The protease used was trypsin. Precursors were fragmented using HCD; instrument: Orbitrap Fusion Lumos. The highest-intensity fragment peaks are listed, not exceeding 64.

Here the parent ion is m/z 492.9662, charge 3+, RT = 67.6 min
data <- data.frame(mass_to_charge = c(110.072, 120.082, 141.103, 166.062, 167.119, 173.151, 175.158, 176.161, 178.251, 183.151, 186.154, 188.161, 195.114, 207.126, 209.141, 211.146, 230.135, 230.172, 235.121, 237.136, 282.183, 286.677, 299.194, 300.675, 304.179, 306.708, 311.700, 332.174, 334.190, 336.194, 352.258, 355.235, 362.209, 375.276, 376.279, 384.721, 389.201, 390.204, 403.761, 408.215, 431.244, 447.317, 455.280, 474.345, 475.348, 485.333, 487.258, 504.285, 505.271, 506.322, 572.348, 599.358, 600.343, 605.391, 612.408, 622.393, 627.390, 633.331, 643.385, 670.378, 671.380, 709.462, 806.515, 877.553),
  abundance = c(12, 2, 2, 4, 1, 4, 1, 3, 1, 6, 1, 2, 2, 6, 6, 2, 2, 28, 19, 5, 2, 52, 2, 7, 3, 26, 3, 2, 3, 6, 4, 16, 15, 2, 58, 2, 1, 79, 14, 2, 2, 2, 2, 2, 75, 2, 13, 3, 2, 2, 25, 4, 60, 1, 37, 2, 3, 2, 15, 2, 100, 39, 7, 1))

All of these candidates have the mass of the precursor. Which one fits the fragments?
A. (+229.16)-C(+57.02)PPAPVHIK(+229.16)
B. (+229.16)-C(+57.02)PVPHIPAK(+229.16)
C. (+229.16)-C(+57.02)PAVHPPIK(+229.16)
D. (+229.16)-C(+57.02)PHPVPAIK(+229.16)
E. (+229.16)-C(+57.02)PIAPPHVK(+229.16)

(+229.16)-C(+57.02)PIAPPHVK(+229.16), listed as E. Matched b and y ions by option: 3 for A, 4 for B, 3 for C, 3 for D and 13 for E.

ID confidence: very high
Peaks accounted for:
Imm-H: 110.072
PP-28 internal: 167.119
PI-28 internal: 183.151
PP internal: 195.114
PH-28 internal: 207.126
HV-28 internal: 209.141
PI internal: 211.146
whole tag: 230.172
PH internal: 235.121
HV internal: 237.136
PIA internal: 282.183
y3(2+): 306.708
PPH internal: 332.174
PHV internal: 334.190
y4(2+): 355.235
a1: 362.209
y1: 376.279
b1: 390.204
y5(2+): 403.761
PPHV internal: 431.244
y2: 475.348
b2: 487.258
a3: 572.348
b3: 600.343
y3: 612.408
a4: 643.385
b4: 671.380
y4: 709.462
y5: 806.515
y6: 877.553